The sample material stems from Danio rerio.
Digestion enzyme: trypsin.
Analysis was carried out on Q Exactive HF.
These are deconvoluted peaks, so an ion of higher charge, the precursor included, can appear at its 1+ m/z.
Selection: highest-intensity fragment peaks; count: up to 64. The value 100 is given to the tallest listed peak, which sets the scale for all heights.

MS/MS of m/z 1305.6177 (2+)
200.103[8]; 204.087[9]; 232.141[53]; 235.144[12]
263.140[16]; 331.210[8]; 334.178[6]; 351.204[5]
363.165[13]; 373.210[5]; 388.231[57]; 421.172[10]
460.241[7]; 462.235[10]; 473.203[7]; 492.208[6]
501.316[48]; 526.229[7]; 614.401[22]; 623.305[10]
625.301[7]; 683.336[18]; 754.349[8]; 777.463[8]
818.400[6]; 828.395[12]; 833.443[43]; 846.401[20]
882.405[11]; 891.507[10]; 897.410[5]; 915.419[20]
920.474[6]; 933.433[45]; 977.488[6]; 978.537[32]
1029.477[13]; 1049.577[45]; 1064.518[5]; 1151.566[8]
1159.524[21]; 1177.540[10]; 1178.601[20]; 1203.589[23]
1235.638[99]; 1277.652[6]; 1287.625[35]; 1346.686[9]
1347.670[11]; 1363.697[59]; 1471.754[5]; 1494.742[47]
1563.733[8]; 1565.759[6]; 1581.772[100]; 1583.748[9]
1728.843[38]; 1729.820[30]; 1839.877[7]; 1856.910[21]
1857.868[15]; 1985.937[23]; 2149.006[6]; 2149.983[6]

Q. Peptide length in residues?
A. Number of residues: 23.

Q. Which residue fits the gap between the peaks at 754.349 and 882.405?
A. The residue matching the gap of 128.056 is glutamine (Q), residue mass 128.059.

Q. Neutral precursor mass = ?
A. The expression (m/z − 1.00728) × 2 evaluates to 2609.221 Da.

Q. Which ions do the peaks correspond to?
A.
* 232.141 = y2
* 331.210 = y3
* 388.231 = y4
* 501.316 = y5
* 614.401 = y6
* 777.463 = y7
* 891.507 = y8
* 978.537 = y9
* 1049.577 = y10
* 1235.638 = y12
* 1363.697 = y13
* 1494.742 = y14
* 1581.772 = y15
* 1728.843 = y16
* 1856.910 = y17
* 1985.937 = y18
* 2149.006 = y19
* 263.140 = b2
* 334.178 = b3
* 462.235 = b4
* 625.301 = b5
* 754.349 = b6
* 882.405 = b7
* 1029.477 = b8
* 1346.686 = y13-17
* 1839.877 = y17-17
* 235.144 = a2
* 200.103 = internal-AQ
* 363.165 = internal-YAQ
* 421.172 = internal-QYE
* 492.208 = internal-AQYE
* 526.229 = internal-YAQY

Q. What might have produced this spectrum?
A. VYAQYEQFSMQGEASNYILGVGR
Certainty: 99%

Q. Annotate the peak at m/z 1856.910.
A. Ion: y17. m/z: 1856.910. Corresponds to the last 17 residues (QFSMQGEASNYILGVGR), charge 1+.

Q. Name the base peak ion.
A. m/z 1581.772 = y15; the last 15 residues (SMQGEASNYILGVGR), charge 1+.

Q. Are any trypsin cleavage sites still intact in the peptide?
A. None present.

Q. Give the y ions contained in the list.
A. y2, y3, y4, y5, y6, y7, y8, y9, y10, y12, y13, y14, y15, y16, y17, y18 and y19.